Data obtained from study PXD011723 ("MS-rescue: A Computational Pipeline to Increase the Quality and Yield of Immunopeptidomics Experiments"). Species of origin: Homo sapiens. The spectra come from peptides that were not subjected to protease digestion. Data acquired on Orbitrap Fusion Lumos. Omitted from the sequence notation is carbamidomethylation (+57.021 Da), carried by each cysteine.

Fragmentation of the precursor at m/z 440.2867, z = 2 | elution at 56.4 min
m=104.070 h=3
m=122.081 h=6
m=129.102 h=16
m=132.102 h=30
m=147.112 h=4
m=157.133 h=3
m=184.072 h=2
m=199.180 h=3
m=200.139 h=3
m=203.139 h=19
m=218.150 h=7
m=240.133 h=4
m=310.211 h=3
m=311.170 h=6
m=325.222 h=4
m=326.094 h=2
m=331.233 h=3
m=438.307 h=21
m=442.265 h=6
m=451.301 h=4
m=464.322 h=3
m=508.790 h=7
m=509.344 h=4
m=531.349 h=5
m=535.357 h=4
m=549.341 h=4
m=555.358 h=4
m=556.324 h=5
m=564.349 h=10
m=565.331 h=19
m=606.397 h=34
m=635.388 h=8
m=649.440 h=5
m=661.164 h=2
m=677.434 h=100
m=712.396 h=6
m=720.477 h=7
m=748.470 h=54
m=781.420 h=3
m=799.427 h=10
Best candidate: KPVIPAAAL
Conf.: 99%
Modified residues: none
Formula: C42H74N10O10
Calculated monoisotopic mass: 878.5589 Da
Bond coverage: 6 of 8
Source protein: Protein C-ets-1 (ETS1, P14921)
Position in protein: 318-326
Taxon: Homo sapiens
Observed mass: 878.559 Da
Stretches of unproven order: K1-V3
Marked peaks:
m=104.070 h=3 unassigned
m=122.081 h=6 unassigned
m=129.102 h=16 unassigned
m=132.102 h=30 y1
m=147.112 h=4 unassigned
m=157.133 h=3 unassigned
m=184.072 h=2 unassigned
m=199.180 h=3 unassigned
m=200.139 h=3 unassigned
m=203.139 h=19 y2
m=218.150 h=7 unassigned
m=240.133 h=4 int. PAA
m=310.211 h=3 int. PVI
m=311.170 h=6 int. PAAA
m=325.222 h=4 b3
m=326.094 h=2 unassigned
m=331.233 h=3 unassigned
m=438.307 h=21 b4
m=442.265 h=6 y5
m=451.301 h=4 unassigned
m=464.322 h=3 unassigned
m=508.790 h=7 unassigned
m=509.344 h=4 unassigned
m=531.349 h=5 unassigned
m=535.357 h=4 b5
m=549.341 h=4 int. PVIPAA
m=555.358 h=4 unassigned
m=556.324 h=5 unassigned
m=564.349 h=10 unassigned
m=565.331 h=19 unassigned
m=606.397 h=34 b6
m=635.388 h=8 unassigned
m=649.440 h=5 a7
m=661.164 h=2 unassigned
m=677.434 h=100 b7
m=712.396 h=6 unassigned
m=720.477 h=7 a8
m=748.470 h=54 b8
m=781.420 h=3 unassigned
m=799.427 h=10 unassigned